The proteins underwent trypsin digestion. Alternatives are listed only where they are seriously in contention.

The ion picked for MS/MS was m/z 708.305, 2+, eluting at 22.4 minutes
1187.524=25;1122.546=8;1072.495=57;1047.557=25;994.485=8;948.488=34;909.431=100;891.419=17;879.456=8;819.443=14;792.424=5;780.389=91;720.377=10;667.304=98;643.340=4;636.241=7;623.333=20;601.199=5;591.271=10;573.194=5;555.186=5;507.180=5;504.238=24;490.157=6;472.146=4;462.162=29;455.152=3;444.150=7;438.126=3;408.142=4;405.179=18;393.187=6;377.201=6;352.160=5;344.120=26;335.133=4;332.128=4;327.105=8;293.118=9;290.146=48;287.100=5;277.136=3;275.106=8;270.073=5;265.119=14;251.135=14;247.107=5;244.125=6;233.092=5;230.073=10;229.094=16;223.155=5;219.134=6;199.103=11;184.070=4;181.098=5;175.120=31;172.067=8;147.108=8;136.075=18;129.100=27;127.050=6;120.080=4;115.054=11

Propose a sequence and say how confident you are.
1. GGNDYEIYVDDR [0.99]

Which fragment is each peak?
immonium Y at 136.075, y1 at 175.120, b3 at 229.094, int GND at 287.100, y2 at 290.146, b4 at 344.120, int DYE at 408.142, b5-NH3 at 490.157, y4 at 504.238, b5 at 507.180, y5 at 667.304, y6 at 780.389, y7-H2O at 891.419, y7 at 909.431, y8 at 1072.495, y9 at 1187.524

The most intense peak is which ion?
It is y7 at m/z 909.431: the last 7 residues (EIYVDDR), charge 1+.

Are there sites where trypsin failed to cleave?
None present.